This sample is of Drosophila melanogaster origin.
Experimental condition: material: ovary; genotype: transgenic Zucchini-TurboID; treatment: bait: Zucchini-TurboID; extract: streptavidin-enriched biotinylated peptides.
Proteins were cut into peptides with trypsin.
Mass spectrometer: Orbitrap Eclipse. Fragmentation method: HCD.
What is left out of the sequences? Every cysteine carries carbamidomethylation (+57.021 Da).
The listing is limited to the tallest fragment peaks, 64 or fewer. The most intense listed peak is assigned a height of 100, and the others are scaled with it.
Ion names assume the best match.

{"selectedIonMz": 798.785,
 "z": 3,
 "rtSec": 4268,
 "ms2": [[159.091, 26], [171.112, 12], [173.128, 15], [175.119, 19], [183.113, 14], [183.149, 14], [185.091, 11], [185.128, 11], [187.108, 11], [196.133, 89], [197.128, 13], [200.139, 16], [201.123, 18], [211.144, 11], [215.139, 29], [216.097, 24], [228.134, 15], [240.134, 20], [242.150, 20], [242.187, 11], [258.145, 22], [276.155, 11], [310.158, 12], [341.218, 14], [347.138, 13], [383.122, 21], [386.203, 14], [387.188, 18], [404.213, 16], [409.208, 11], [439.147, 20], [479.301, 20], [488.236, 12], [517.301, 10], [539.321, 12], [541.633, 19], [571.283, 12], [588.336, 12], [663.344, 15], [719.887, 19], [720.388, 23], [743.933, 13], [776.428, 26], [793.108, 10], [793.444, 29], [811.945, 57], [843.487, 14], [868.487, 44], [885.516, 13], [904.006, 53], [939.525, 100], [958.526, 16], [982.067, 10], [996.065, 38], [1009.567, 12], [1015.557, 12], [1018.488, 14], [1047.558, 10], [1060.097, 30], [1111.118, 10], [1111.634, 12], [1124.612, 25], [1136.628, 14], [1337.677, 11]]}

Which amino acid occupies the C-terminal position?
K, that is, lysine.

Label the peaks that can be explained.
y2: 276.16
y3: 404.21
y4: 517.30
y5: 588.34
y8: 843.49
b10^2: 571.28
b12^2: 663.34
b13^2: 719.89
b14^2: 776.43
b15^2: 811.95
b16^2: 868.49
b17^2: 904.01
b18^2: 939.53
b19^2: 996.07
b20^2: 1060.10
b21^2: 1124.61
y2-18: 258.15
y3-18: 386.20
y3-17: 387.19
prec-17^3: 793.11
internal AL: 185.13
internal TI-18: 197.13
internal TI: 215.14
internal LQ: 242.15
b13^2 13C: 720.39

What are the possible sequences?
[-17.0265]-QGSRTIRTEEALLIALAALQEK
Estimated probability: 0.99

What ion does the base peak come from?
The peak at m/z 939.525 belongs to b18^2, i.e. the first 18 residues (QGSRTIRTEEALLIALAA), charge 2+.

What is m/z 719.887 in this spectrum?
The peak at m/z 719.887 is the ion b13^2, which here means the first 13 residues (QGSRTIRTEEALL), charge 2+.

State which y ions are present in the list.
y2, y3, y4, y5 and y8.